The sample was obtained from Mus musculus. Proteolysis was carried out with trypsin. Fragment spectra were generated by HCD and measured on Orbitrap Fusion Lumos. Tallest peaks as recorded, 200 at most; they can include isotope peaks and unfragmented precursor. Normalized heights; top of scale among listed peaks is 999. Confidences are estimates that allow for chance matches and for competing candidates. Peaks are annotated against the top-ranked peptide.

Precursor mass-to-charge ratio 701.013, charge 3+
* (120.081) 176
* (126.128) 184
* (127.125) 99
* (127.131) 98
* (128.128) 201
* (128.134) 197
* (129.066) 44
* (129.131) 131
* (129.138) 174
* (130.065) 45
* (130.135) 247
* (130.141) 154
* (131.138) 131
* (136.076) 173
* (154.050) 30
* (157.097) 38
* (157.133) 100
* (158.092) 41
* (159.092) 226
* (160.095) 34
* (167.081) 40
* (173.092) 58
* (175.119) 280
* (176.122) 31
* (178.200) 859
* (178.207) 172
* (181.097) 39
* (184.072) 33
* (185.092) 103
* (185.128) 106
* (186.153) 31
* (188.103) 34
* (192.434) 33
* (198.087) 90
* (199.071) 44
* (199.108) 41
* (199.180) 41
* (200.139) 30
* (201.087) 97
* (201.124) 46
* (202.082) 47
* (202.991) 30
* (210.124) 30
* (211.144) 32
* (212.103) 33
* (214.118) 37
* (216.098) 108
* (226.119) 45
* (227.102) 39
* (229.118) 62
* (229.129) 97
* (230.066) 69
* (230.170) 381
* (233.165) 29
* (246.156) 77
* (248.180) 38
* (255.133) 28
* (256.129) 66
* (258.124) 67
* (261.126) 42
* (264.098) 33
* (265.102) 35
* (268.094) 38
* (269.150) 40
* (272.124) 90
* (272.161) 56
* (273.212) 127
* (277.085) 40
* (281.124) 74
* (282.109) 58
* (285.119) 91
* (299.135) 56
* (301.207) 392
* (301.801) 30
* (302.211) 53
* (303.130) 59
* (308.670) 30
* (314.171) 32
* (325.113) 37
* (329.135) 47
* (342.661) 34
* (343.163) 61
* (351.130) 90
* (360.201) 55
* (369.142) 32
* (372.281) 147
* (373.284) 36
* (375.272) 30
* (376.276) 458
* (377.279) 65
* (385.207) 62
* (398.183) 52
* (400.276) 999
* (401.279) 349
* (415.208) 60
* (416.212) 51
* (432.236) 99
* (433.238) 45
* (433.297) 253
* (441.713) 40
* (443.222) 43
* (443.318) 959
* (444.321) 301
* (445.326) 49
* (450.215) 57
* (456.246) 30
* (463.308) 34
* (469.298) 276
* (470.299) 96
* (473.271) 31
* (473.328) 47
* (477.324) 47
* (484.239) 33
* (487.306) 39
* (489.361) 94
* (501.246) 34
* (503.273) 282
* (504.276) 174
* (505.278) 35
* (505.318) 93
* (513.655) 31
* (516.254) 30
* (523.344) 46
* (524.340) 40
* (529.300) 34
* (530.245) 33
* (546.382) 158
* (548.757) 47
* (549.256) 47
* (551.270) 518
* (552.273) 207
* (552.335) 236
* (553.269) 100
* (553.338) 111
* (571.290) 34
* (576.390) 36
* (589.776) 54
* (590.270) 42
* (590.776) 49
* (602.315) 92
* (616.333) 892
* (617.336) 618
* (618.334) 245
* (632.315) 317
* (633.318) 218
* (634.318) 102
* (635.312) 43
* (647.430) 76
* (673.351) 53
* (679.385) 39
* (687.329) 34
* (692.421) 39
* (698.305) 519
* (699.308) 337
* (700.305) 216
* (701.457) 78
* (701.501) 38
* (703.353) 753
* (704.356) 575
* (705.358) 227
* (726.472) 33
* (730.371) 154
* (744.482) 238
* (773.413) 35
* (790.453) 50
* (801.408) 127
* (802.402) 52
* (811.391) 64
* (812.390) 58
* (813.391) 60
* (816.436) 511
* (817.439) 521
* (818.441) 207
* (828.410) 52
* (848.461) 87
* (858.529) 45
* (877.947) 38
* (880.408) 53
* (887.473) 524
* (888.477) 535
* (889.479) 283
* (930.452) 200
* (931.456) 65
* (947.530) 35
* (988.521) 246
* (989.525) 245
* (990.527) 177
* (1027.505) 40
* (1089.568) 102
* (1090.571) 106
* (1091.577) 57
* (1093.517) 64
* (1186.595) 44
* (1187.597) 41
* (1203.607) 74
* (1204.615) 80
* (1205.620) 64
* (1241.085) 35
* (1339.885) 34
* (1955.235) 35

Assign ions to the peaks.
175.119 = y1 +R | 246.156 = y2 +A | 432.236 = y3 +W | 503.273 = y4 +A | 632.315 = y5 +E | 703.353 = y6 +A | 816.436 = y7 +I | 887.473 = y8 +A | 988.521 = y9 +T | 1089.568 = y10 +T | 1203.607 = y11 +N | 602.315 = y11^2 | 301.207 = b1 +[+229.1629]-A | 400.276 = b2 +V | 551.270 = b3 +C[+47.9847] | 698.305 = b4 +M[+15.9949] | 811.391 = b5 +L | 158.092 = y1-17 | 229.129 = y2-17 | 415.208 = y3-17 | 1186.595 = y11-17 | 880.408 = b6-18 | 273.212 = a1 | 372.281 = a2 | 272.124 = internal AEA | 285.119 = internal SNT-18 | 303.130 = internal SNT | 314.171 = internal IAE | 385.207 = internal AIAE | 416.212 = internal LSNT | 159.092 = imm(W) | 230.170 = cleaved tag | 126.128 = tag reporter | 127.125 = tag reporter | 127.131 = tag reporter | 128.128 = tag reporter | 128.134 = tag reporter | 129.131 = tag reporter | 129.138 = tag reporter | 130.135 = tag reporter | 130.141 = tag reporter | 131.138 = tag reporter | 160.095 = imm(W) iso1 | 176.122 = y1 iso1 | 302.211 = b1 iso1 | 373.284 = a2 iso1 | 401.279 = b2 iso1 | 433.238 = y3 iso1 | 504.276 = y4 iso1 | 505.278 = y4 iso2 | 552.273 = b3 iso1 | 633.318 = y5 iso1 | 634.318 = y5 iso2 | 699.308 = b4 iso1 | 700.305 = b4 iso2 | 704.356 = y6 iso1 | 705.358 = y6 iso2 | 812.390 = b5 iso1 | 813.391 = b5 iso2 | 817.439 = y7 iso1 | 818.441 = y7 iso2 | 888.477 = y8 iso1 | 889.479 = y8 iso2 | 989.525 = y9 iso1 | 990.527 = y9 iso2 | 1090.571 = y10 iso1 | 1091.577 = y10 iso2 | 1187.597 = y11-17 iso1 | 1204.615 = y11 iso1 | 1205.620 = y11 iso2

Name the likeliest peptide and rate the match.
{"[+229.1629]-AVC[+47.9847]M[+15.9949]LSNTTAIAEAWAR": "90%"}